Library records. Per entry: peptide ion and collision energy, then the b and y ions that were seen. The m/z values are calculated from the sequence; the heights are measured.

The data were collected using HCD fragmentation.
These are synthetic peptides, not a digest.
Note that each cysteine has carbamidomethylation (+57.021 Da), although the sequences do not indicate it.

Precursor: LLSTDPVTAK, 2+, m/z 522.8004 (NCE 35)
147.113 [7] "y1+"
218.150 [7] "y2+"
227.175 [30] "b2+"
258.163 [1] "y5++"
314.207 [3] "b3+"
319.198 [39] "y3+"
418.266 [4] "y4+"
515.319 [100] "y5+"
630.346 [12] "y6+"
731.393 [13] "y7+"
818.425 [99] "y8+"
931.509 [13] "y9+"

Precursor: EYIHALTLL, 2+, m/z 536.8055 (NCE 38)
132.102 [100] "y1+"
245.186 [25] "y2+"
293.113 [16] "b2+"
543.256 [53] "b4+"
614.293 [91] "b5+"
727.377 [32] "b6+"
828.425 [15] "b7+"
941.509 [1] "b8+"

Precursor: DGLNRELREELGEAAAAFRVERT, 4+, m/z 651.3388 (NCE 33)
120.066 [6] "y1+"
276.167 [6] "y2+"
286.140 [3] "b3+"
477.759 [6] "b8++"
504.278 [8] "y4+"
510.783 [3] "y9++"
528.266 [3] "b14+++"
542.281 [3] "b9++"
546.301 [11] "y10++"
556.284 [3] "b5+"
606.802 [8] "b10++"
610.823 [6] "y11++"
639.333 [36] "y12++"
640.010 [100] "y17+++"
663.344 [3] "b11++"
683.024 [11] "y18+++"
685.326 [25] "b6+"
691.855 [6] "b12++"
695.875 [22] "y13++"
700.359 [6] "b19+++"
756.376 [19] "b13++"
760.397 [8] "y14++"
776.396 [11] "b21+++"
791.895 [17] "b14++"
824.918 [11] "y15++"
827.413 [19] "b15++"
862.932 [11] "b16++"
898.450 [8] "b17++"

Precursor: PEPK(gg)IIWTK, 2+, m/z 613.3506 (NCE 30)
147.113 [20] "y1+"
227.103 [47] "b2+"
248.160 [22] "y2+"
340.192 [5] "b5++"
434.240 [15] "y3+"
500.303 [100] "y7++"
540.298 [2] "b8++"
547.324 [8] "y4+"
566.293 [2] "b4+"
660.408 [7] "y5+"
679.377 [7] "b5+"
792.461 [11] "b6+"
902.546 [3] "y6+"
978.541 [6] "b7+"
999.599 [63] "y7+"
1079.588 [3] "b8+"
1128.641 [4] "y8+"

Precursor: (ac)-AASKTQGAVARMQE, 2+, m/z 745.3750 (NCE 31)
148.060 [1] "y1+"
185.092 [25] "b2+"
272.124 [22] "b3+"
276.119 [3] "y2+"
400.219 [8] "b4+"
407.159 [3] "y3+"
501.267 [18] "b5+"
542.299 [5] "b11++"
563.261 [11] "y4+"
607.819 [3] "b12++"
609.817 [23] "y11++"
629.325 [8] "b6+"
634.298 [26] "y5+"
653.333 [19] "y12++"
671.848 [12] "b13++"
686.347 [2] "b7+"
688.851 [20] "y13++"
733.366 [20] "y6+"
757.384 [2] "b8+"
804.403 [15] "y7+"
856.452 [2] "b9+"
861.425 [69] "y8+"
989.483 [54] "y9+"
1083.591 [3] "b11+"
1090.531 [100] "y10+"
1214.631 [2] "b12+"
1218.626 [11] "y11+"
1305.658 [5] "y12+"
1376.695 [1] "y13+"

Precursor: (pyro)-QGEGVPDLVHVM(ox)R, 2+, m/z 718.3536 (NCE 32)
169.061 [3] "b2+"
175.119 [5] "y1+"
298.103 [13] "b3+"
322.154 [6] "y2+"
355.125 [100] "b4+"
385.721 [5] "y6++"
421.223 [9] "y3+"
443.234 [5] "y7++"
454.193 [17] "b5+"
491.761 [88] "y8++"
541.295 [2] "y9++"
558.282 [29] "y4+"
569.805 [2] "y10++"
657.350 [12] "y5+"
770.434 [13] "y6+"
779.357 [1] "b8+"
885.461 [7] "y7+"
982.514 [93] "y8+"
1015.484 [3] "b10+"
1114.553 [1] "b11+"

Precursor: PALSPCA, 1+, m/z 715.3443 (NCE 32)
169.097 [17] "b2+"
250.086 [22] "y2+"
282.181 [13] "b3+"
347.138 [100] "y3+"
369.213 [19] "b4+"
434.170 [18] "y4+"
466.266 [2] "b5+"
547.254 [1] "y5+"
626.297 [2] "b6+"

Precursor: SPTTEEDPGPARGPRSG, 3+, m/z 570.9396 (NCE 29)
185.092 [6] "b2+"
286.140 [2] "b3+"
476.260 [100] "y10++"
516.230 [1] "b5+"
533.773 [3] "y11++"
598.294 [7] "y12++"
662.816 [12] "y13++"
713.339 [19] "y14++"
760.300 [5] "b7+"
763.863 [18] "y15++"

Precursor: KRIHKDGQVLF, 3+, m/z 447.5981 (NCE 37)
166.086 [100] "y1+"
268.177 [17] "b4++"
279.170 [14] "y2+"
285.203 [12] "b2+"
332.224 [10] "b5++"
389.738 [8] "b6++"
398.287 [6] "b3+"
418.248 [15] "b7++"
482.278 [60] "b8++"
531.812 [43] "b9++"
535.346 [48] "b4+"
588.354 [4] "b10++"
663.441 [14] "b5+"
778.468 [15] "b6+"
835.490 [6] "b7+"
963.548 [11] "b8+"

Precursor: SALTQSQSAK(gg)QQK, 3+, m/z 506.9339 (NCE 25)
147.113 [7] "y1+"
159.076 [31] "b2+"
272.160 [10] "b3+"
275.171 [3] "y2+"
373.208 [4] "b4+"
402.222 [6] "y6++"
403.230 [4] "y3+"
466.251 [4] "y7++"
501.267 [27] "b5+"
509.767 [17] "y8++"
573.797 [21] "y9++"
624.321 [76] "y10++"
645.368 [9] "y4+"
680.863 [100] "y11++"
716.381 [17] "y12++"
803.437 [19] "y6+"
931.496 [4] "y7+"
1018.528 [14] "y8+"